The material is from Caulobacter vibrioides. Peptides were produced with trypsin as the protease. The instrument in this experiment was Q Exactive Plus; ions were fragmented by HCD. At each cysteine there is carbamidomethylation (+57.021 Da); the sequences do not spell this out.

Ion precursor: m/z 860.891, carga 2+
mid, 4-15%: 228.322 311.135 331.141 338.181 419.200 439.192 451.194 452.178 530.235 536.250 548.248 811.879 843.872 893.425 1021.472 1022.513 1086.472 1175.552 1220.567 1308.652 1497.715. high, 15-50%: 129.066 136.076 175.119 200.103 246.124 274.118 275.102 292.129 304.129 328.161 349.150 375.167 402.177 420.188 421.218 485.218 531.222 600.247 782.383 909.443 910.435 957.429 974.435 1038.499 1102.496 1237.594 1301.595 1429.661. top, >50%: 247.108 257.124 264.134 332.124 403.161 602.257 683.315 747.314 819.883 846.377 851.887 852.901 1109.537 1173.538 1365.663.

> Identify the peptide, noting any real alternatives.
QYGAQAQQVFDM(ox)YR
Estimated confidence: 99%
Other possibilities: nothing close

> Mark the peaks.
| m/z | ion |
|---|---|
| 175.12 | y1 |
| 338.18 | y2 |
| 485.22 | y3 |
| 600.25 | y4 |
| 747.31 | y5 |
| 846.38 | y6 |
| 974.44 | y7 |
| 1102.50 | y8 |
| 1173.54 | y9 |
| 1301.60 | y10 |
| 1429.66 | y12 |
| 292.13 | b2 |
| 349.15 | b3 |
| 420.19 | b4 |
| 548.25 | b5 |
| 421.22 | y3-CH4SO |
| 536.25 | y4-CH4SO |
| 683.32 | y5-CH4SO |
| 782.38 | y6-CH4SO |
| 1038.50 | y8-CH4SO |
| 1109.54 | y9-CH4SO |
| 1237.59 | y10-CH4SO |
| 1365.66 | y12-CH4SO |
| 274.12 | b2-H2O |
| 275.10 | b2-NH3 |
| 331.14 | b3-H2O |
| 332.12 | b3-NH3 |
| 402.18 | b4-H2O |
| 403.16 | b4-NH3 |
| 530.24 | b5-H2O |
| 531.22 | b5-NH3 |
| 602.26 | b6-NH3 |
| 957.43 | b9-NH3 |
| 264.13 | a2 |
| 851.89 | p-H2O(2+) |
| 129.07 | internal GA |
| 200.10 | internal AQ |
| 257.12 | internal QQ |
| 328.16 | internal QAQ |
| 136.08 | imm(Y) |

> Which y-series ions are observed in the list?
y1, y2, y3, y4, y5, y6, y7, y8, y9, y10 and y12.

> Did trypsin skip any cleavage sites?
No site was missed.

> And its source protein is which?
Trigger factor (tig, B8GX17), residues 389 to 402.